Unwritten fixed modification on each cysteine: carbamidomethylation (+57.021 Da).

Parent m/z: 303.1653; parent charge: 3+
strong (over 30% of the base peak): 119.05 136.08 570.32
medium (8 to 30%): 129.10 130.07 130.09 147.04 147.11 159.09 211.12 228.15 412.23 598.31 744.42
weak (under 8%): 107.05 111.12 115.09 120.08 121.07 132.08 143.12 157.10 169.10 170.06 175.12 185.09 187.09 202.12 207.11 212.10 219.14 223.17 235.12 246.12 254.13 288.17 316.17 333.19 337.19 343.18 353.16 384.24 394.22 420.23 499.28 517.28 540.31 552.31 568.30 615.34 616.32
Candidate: YARPSWK
Confidence in the match: 0.99
Elemental formula: C43H62N12O10; Theoretical neutral mass: 906.4712 Da; Mass error: +3.2 ppm; Explained intensity: 55%; Protein: Putative peptidase (ygeY, A0A0B7GUD4); Location: 319-325; Neutral mass: 906.474 Da
Fragment matches:
136.08 immonium Y
159.09 immonium W
130.09 y1-NH3
744.42 y6
129.10 y1-H2O
412.23 internal ARPS
147.11 y1
228.15 internal AR
333.19 y2
517.28 y4
185.09 internal PS
420.23 y3
157.10 internal PS-CO
207.11 a2
337.19 y5 2+
316.17 y2-NH3

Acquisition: The sample: material: cell pellet. Enzymatic digestion was performed using trypsin. Mass spectrometer: Q Exactive.